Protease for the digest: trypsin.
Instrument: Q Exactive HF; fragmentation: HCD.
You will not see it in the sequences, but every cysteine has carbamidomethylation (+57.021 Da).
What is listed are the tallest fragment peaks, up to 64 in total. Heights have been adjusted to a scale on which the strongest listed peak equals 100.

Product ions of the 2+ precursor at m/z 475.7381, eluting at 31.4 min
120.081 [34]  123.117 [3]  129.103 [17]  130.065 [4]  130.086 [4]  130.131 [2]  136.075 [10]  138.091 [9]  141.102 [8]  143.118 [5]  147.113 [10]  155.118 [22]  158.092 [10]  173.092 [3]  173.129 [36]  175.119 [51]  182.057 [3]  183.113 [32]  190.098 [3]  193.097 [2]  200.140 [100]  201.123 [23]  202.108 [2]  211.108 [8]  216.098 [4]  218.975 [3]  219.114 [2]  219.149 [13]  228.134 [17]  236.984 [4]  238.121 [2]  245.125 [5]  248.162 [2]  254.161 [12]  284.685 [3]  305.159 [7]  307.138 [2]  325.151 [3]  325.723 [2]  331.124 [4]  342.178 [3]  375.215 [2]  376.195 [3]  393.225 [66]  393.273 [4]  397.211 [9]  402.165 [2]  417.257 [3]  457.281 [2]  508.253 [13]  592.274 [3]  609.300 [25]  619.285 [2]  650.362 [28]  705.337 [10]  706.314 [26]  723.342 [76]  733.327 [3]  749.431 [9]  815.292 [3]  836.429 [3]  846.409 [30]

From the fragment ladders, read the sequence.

The precursor's neutral mass is 949.462 Da, given m/z 475.7381 and charge 2+.

In the y series, reading runs from the C-terminus and begins at water plus a proton (19.018):
y1 175.119: +156.101 = R
y3 393.225: +218.106 = a gap that may be A + F (this step gives no order)
y4 508.253: +115.028 = D
y5 609.300: +101.047 = T
y6 723.342: +114.042 = N
y7 836.429: +113.087 = L/I
The gap from the last y ion to the whole peptide (MH+) is 114.04, which corresponds to N

b-ion ladder, read starting at the N-terminus, from a single proton (1.007):
b2 228.134: +227.127 = a gap that may be A + R, or L/I + N, or Q + V (this step gives no order)
b3 342.178: +114.044 = N

What the steps support is NLNTD[218.106 Da]R; they leave the rest open. L = Leu or Ile.

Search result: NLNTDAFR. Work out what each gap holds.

AF weighs 218.106, for the gap of 218.106.
The peptide's calculated mass is 949.462 Da.

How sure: 99%
Assignments:
- 175.12: y1
- 393.23: y3
- 508.25: y4
- 609.30: y5
- 723.34: y6
- 836.43: y7
- 228.13: b2
- 342.18: b3
- 158.09: y1-NH3
- 375.22: y3-H2O
- 376.20: y3-NH3
- 592.27: y5-NH3
- 705.34: y6-H2O
- 706.31: y6-NH3
- 211.11: b2-NH3
- 325.15: b3-NH3
- 200.14: a2
- 216.10: int. NT
- 219.11: int. AF
- 331.12: int. NTD
- 402.17: int. NTDA
- 120.08: Imm-F